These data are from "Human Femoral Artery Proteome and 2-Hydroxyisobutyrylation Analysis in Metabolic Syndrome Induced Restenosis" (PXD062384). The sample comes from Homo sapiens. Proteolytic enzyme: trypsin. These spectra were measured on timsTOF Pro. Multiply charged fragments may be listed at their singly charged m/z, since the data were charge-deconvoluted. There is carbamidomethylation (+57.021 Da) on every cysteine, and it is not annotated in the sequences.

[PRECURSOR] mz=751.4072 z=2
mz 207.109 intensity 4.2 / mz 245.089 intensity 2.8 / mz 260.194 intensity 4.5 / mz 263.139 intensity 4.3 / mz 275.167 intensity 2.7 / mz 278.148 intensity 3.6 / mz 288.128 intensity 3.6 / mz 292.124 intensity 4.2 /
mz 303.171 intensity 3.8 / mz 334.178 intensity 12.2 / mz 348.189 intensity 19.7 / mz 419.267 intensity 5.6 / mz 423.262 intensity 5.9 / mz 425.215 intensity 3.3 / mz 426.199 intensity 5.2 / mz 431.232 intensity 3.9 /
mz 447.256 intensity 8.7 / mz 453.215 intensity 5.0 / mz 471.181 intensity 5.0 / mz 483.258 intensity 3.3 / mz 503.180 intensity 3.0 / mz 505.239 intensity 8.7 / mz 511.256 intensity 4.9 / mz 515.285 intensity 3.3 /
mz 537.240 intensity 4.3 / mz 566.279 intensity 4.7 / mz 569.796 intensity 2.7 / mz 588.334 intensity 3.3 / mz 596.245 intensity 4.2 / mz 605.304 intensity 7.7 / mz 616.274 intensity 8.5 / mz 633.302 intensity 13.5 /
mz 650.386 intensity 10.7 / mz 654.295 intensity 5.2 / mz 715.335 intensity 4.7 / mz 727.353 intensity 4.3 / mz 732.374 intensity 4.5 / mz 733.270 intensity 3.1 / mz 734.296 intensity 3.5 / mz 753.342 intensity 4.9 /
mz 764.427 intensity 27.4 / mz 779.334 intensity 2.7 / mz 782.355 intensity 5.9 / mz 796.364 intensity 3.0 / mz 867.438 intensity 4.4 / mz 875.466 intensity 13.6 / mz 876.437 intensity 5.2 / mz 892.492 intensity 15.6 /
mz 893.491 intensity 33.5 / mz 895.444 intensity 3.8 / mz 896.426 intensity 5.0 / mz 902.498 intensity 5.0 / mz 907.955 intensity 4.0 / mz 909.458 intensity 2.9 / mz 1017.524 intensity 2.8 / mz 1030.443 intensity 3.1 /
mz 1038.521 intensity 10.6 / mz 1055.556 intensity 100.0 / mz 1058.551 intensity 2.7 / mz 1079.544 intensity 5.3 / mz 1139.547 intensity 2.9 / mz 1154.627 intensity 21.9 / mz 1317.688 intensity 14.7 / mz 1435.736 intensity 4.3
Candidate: LAYVYQNNIYLK [almost certain, 99%]
Calculated monoisotopic mass: 1500.7977 Da
Bonds covered: 8 of 11
Source protein: Prolyl endopeptidase FAP (FAP, Q12884)
Position in protein: 162-173
Taxon: Homo sapiens
Order not fixed by the main ion series: L1-A2, N8-I9, L11-K12
Peak labels:
y8	1055.556
y6	764.427
y9	1154.627
b3	348.189
y7	892.492
y10	1317.688
y7-NH3	875.466
AYV internal	334.178
y5	650.386
y8-NH3	1038.521
b4	447.256
VYQN internal	505.239
y3	423.262
a4	419.267
b9	1079.544
YVY internal	426.199
y2	260.194
YV internal	263.139